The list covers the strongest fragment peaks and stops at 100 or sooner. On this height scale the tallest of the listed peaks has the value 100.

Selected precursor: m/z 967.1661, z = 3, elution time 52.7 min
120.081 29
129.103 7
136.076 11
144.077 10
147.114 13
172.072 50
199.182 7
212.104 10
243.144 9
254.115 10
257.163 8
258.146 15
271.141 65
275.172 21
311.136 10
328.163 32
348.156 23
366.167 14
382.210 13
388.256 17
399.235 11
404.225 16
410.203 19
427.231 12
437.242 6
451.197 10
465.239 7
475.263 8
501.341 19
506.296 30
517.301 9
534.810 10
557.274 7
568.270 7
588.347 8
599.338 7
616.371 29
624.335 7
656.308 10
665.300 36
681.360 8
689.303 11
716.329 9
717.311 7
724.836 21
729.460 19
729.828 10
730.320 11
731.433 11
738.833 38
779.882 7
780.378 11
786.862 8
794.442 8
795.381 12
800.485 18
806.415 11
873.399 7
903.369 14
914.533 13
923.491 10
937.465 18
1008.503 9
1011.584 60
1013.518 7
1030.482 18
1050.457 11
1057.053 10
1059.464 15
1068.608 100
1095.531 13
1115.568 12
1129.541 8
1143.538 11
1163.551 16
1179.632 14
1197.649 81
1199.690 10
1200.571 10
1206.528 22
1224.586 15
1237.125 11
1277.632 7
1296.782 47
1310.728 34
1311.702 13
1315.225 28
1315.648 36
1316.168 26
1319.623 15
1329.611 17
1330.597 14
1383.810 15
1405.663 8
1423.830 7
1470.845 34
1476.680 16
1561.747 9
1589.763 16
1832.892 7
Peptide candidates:
1. NGVGVFDVSHMGEFLIEGPNALDLIQK (confidence 0.99)
Formula: C130H203N33O40S
Bond coverage: 20 of 26
Protein: Aminomethyltransferase (gcvT, F0RH85)
Position in protein: 41-67
Protein's organism: Cellulophaga lytica
Measured neutral mass: 2898.476 Da
Order taken from the database: N1-G2, F6-M11
Peak identities: y10 1068.608; y11 1197.649; b3 271.141; y9 1011.584; b2 172.072; b14 2+ 738.833; b13 2+ 665.300; y12 1310.728; b4 328.163; y9 2+ 506.296; imm. F 120.081; y5 616.371; y2 275.172; y6 729.460; y4 501.341; b5-NH3 410.203; y7 800.485; b13 1329.611; y3 388.256; b15 1589.763; b14 1476.680; y2-NH3 258.146; y11-H2O 1179.632; y1 147.114; y8 914.533; b15 2+ 795.381; b5 427.231; y22 2+ 1237.125; a5 399.235; b14-NH3 2+ 730.320; b11 1143.538; b14-H2O 2+ 729.828; int(PN) 212.104; b3-NH3 254.115; y10 2+ 534.810; a2 144.077; b12 1200.571; b4-NH3 311.136; a15 1561.747; a3 243.144; y2-H2O 257.163; b15-NH3 2+ 786.862; y13 1423.830; y1-H2O 129.103; int(PNALDL) 624.335; y11 2+ 599.338; b6-NH3 557.274
Probably mixed in: TTYVSSPLELITILQEK, charge 2, m/z 968.04; its peaks: b3 366.167; b4 465.239; y4 517.301; y6 731.433; y11 1296.782; y12 1383.810; y13 1470.845

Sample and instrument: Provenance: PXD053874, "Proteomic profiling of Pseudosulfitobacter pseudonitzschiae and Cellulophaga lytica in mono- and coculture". Organisms in this study: Cellulophaga lytica and Pseudosulfitobacter pseudonitzschiae. Sample conditions: material: cells from agar colonies; medium: RMAR agar (1.2% agar). Digestion of the proteins employed trypsin. MS instrument: Orbitrap Exploris 480 | fragmentation: HCD.